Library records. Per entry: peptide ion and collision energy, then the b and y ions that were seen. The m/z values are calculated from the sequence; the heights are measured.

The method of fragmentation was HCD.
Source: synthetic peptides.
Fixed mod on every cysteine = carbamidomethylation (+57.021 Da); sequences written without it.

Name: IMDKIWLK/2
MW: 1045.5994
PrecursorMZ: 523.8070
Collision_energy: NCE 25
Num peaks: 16
147.113 24 y1
245.132 25 b2
260.197 9 y2
360.159 9 b3
401.745 11 y6(2+)
446.276 12 y3
450.754 2 b7(2+)
467.265 54 y7(2+)
488.254 5 b4
559.360 12 y4
601.338 9 b5
687.455 14 y5
787.417 12 b6
802.482 100 y6
900.501 21 b7
933.523 42 y7

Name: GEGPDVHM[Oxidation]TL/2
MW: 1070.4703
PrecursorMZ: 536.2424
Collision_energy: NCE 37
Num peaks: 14
132.102 32 y1
187.071 100 b2
233.150 25 y2
244.093 13 b3
366.173 3 y6(2+)
380.185 13 y3
414.700 28 y7(2+)
443.210 8 y8(2+)
517.244 49 y4
616.312 17 y5
692.300 4 b7
731.339 33 y6
828.392 9 y7
885.413 25 y8

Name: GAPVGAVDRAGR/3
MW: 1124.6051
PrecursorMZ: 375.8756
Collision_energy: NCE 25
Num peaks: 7
129.066 6 b2
226.119 1 b3
230.143 5 y4(2+)
372.709 3 y7(2+)
401.220 100 y8(2+)
450.754 53 y9(2+)
499.281 55 y10(2+)

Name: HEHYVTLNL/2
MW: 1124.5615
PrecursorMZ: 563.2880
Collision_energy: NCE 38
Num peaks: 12
132.102 25 y1
246.145 38 y2
267.109 51 b2
284.119 41 b4(2+)
333.653 41 b5(2+)
384.177 38 b6(2+)
404.168 67 b3
440.719 5 b7(2+)
567.231 100 b4
666.299 52 b5
767.347 30 b6
880.431 8 b7

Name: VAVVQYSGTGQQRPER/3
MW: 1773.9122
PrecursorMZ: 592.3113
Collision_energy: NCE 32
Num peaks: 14
171.113 37 b2
175.119 6 y1
270.181 27 b3
369.250 4 b4
401.214 5 y3
435.731 3 y7(2+)
486.254 2 y8(2+)
514.765 14 y9(2+)
558.281 38 y10(2+)
639.813 80 y11(2+)
703.842 100 y12(2+)
753.376 97 y13(2+)
802.911 48 y14(2+)
838.429 24 y15(2+)

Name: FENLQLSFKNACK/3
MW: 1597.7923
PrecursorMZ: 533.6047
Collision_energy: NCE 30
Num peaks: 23
147.113 12 y1
277.118 51 b2
307.143 15 y2
310.663 2 y5(2+)
378.181 5 y3
384.197 2 y6(2+)
391.161 12 b3
427.713 9 y7(2+)
484.255 11 y8(2+)
492.223 16 y4
504.245 3 b4
548.284 24 y9(2+)
604.826 30 y10(2+)
620.318 13 y5
632.304 2 b5
661.848 100 y11(2+)
726.369 48 y12(2+)
767.387 14 y6
832.420 1 b7
854.419 45 y7
967.503 36 y8
1095.562 13 y9
1208.646 2 y10

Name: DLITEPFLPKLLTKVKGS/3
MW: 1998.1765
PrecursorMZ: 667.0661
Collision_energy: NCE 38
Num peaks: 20
229.118 100 b2
291.166 51 y3
342.202 12 b3
390.235 10 y4
443.250 5 b4
518.330 10 y5
535.850 22 y10(2+)
592.392 10 y11(2+)
619.377 12 y6
665.926 2 y12(2+)
714.453 61 y13(2+)
732.461 10 y7
778.974 5 y14(2+)
829.498 17 y15(2+)
845.545 10 y8
886.040 7 y16(2+)
973.640 5 y9
1070.693 56 y10
1183.777 5 y11
1427.898 5 y13

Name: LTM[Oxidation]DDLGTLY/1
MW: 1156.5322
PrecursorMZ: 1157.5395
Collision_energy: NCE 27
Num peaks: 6
477.201 24 b4
592.228 100 b5
705.312 48 b6
762.334 31 b7
863.382 45 b8
976.466 40 b9

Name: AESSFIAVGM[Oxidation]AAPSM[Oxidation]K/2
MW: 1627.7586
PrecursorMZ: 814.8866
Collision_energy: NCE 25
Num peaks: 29
147.113 2 y1
201.087 5 b2
288.119 3 b3
294.148 3 y2
375.151 3 b4
381.180 3 y3
478.233 100 y4
522.219 13 b5
549.270 14 y5
554.280 2 y11(2+)
620.307 9 y6
627.815 1 y12(2+)
635.304 14 b6
671.331 1 y13(2+)
706.341 14 b7
714.847 1 y14(2+)
767.343 9 y7
805.409 15 b8
824.364 72 y8
862.430 4 b9
923.432 35 y9
994.470 63 y10
1009.466 4 b10
1080.503 9 b11
1107.554 25 y11
1151.540 23 b12
1254.622 6 y12
1341.654 2 y13
1428.686 2 y14

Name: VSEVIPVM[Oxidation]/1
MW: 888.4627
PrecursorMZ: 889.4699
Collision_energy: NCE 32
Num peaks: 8
166.053 27 y1
187.108 4 b2
265.122 12 y2
316.150 33 b3
362.174 100 y3
415.219 22 b4
475.258 9 y4
528.303 2 b5

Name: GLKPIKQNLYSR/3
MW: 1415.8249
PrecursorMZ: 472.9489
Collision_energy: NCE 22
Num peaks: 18
171.113 2 b2
262.151 2 y2
299.208 2 b3
383.253 2 b7(2+)
390.704 3 y6(2+)
425.214 12 y3
440.274 2 b8(2+)
454.751 6 y7(2+)
496.816 3 b9(2+)
509.345 2 b5
511.293 2 y8(2+)
538.298 4 y4
559.819 100 y9(2+)
623.867 13 y10(2+)
637.440 2 b6
652.341 5 y5
780.400 2 y6
908.495 1 y7

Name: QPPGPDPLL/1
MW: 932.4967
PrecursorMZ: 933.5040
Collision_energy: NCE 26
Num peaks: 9
226.119 2 b2
245.186 1 y2
342.239 37 y3
554.318 18 y5
592.273 7 b6
611.340 3 y6
708.393 100 y7
802.409 5 b8
805.445 19 y8

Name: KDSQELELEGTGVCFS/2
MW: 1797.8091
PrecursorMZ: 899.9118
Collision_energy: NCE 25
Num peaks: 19
253.118 40 y2
413.149 100 y3
512.217 8 y4
588.262 17 b5
644.307 19 b12(2+)
693.841 23 b13(2+)
701.346 33 b6
727.308 37 y7
773.856 21 b14(2+)
830.389 47 b7
847.391 47 b15(2+)
856.351 25 y8
943.473 43 b8
969.435 24 y9
1072.516 51 b9
1098.477 10 y10
1230.585 24 b11
1287.606 17 b12
1386.675 42 b13